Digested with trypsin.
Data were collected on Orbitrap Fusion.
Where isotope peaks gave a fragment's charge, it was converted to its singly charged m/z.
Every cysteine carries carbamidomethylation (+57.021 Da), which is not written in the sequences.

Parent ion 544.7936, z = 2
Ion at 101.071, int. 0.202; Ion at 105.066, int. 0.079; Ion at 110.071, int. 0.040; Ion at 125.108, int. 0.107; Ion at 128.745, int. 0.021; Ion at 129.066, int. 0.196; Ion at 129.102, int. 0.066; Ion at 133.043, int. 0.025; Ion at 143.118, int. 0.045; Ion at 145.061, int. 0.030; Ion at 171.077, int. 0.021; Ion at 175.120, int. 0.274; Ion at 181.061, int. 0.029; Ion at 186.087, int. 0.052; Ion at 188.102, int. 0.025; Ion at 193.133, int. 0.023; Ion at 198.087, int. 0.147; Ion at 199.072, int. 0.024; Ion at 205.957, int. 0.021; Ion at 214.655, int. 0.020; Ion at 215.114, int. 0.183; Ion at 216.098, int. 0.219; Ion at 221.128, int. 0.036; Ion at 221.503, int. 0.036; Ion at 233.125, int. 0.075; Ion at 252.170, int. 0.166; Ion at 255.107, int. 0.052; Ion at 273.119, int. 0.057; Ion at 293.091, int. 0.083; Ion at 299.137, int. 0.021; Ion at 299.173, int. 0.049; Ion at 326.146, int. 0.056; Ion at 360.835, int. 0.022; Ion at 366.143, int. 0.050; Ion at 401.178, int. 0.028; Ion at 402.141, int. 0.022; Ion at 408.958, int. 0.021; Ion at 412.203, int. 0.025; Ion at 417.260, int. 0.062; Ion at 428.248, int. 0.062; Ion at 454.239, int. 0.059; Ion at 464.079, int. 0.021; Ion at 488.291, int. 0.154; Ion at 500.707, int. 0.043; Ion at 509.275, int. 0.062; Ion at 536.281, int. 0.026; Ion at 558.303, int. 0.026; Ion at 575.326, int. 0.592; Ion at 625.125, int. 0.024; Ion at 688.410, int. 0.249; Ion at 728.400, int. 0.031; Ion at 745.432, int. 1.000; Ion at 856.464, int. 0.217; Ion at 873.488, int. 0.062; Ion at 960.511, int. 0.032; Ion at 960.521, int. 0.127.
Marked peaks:
175.120	y1 +R
417.260	y3 +NK
488.291	y4 +A
575.326	y5 +S
688.410	y6 +L
745.432	y7 +G
873.488	y8 +Q
960.521	y9 +S
509.275	y10²⁺ +G
129.066	b2 +AG
216.098	b3 +S
401.178	b5 +QG
558.303	y5-NH3
728.400	y7-NH3
856.464	y8-NH3
428.248	y8-H2O²⁺
198.087	b3-H2O
326.146	b4-H2O
101.071	a2
188.102	a3
536.281	prec-NH3²⁺
145.061	GS internal
186.087	QG internal
255.107	GSQ-H2O internal
273.119	GSQ internal
299.173	QGL internal
Hits: {"AGSQGLSANKR": "99%"}
Molecular formula: C43H77N17O16
Calculated mass: 1087.5734 Da
Precursor mass error: -0.7 ppm
Matched intensity: 74%
Bonds covered: 9 of 10
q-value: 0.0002
Residues the ladder does not order: N9-K10